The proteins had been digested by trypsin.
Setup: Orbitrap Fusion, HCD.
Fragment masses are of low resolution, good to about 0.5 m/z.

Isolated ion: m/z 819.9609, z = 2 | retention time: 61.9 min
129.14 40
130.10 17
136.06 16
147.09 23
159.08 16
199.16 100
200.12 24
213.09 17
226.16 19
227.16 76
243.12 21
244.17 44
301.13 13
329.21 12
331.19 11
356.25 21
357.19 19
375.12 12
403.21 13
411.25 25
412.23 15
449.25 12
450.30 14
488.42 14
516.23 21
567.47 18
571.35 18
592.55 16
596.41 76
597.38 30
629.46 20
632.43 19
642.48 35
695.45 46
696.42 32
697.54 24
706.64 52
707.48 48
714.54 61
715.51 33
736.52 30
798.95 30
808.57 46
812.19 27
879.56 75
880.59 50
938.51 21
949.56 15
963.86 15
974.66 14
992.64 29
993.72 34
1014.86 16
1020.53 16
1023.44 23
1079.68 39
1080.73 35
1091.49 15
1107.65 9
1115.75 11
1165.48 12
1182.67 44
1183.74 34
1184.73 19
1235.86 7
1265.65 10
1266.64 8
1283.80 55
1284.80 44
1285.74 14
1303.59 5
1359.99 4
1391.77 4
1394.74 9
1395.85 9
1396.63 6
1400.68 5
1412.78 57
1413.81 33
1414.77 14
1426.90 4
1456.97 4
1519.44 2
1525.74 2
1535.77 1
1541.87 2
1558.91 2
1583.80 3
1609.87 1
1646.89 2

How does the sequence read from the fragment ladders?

Precursor m/z 819.9609 at 2+ works out to 1637.907 Da neutral mass.

y ions in order from the C-terminus, measured from water plus a proton (19.018):
y1 147.09: +128.07 = K/Q
y3 411.25: +264.16 = perhaps T + Y (order unknown)
y5 596.41: +185.16 = perhaps A + N, or G + K/Q (order unknown)
y6 695.45: +99.04 = V
y7 808.57: +113.12 = L/I
y8 879.56: +70.99 = A
y9 992.64: +113.08 = L/I
y10 1079.68: +87.04 = S
y11 1182.67: +102.99 = C
y12 1283.80: +101.13 = T
y13 1412.78: +128.98 = E
Last y ion to whole peptide (MH+): 226.13 = perhaps E + P, or L/I + L/I (order unknown)

From a start of one proton (1.007), the b ions read from the N-terminal end:
b2 227.16: +226.15 = perhaps E + P, or L/I + L/I (order unknown)
b3 356.25: +129.09 = E
b? 1391.77: +1035.52 = an open gap
MH+ less water exceeds the last b ion by 229.13, corresponding to perhaps D + N, or K/Q + T (order unknown)

Given the precursor mass, the b ion at 1391.77 and the y ion at 411.25 break bonds that are 163.10 apart: Y
Given the precursor mass, the b ion at 1391.77 and the y ion at 147.09 break bonds that are 101.06 apart: T

Sequence with mass gaps: <gap 226.15>ETCSLALV<gap 185.16>YT(K/Q). Each L may be isoleucine.

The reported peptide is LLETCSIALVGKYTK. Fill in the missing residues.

LL weighs 226.168, for the gap of 226.15.
GK weighs 185.116, for the gap of 185.16.
The peptide's calculated mass is 1637.906 Da.

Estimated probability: 0.99
Peak labels: 147.09 -> y1; 411.25 -> y3; 596.41 -> y5; 695.45 -> y6; 808.57 -> y7; 879.56 -> y8; 992.64 -> y9; 1079.68 -> y10; 1182.67 -> y11; 1283.80 -> y12; 642.48 -> y12^2+; 1412.78 -> y13; 227.16 -> b2; 356.25 -> b3; 1391.77 -> b13; 129.14 -> y1-H2O; 974.66 -> y9-H2O; 1265.65 -> y12-H2O; 1394.74 -> y13-H2O; 629.46 -> b6-H2O; 199.16 -> a2; 136.06 -> imm(Y); 597.38 -> y5 13C; 880.59 -> y8 13C; 1183.74 -> y11 13C; 1284.80 -> y12 13C; 1395.85 -> y13-H2O 13C; 1413.81 -> y13 13C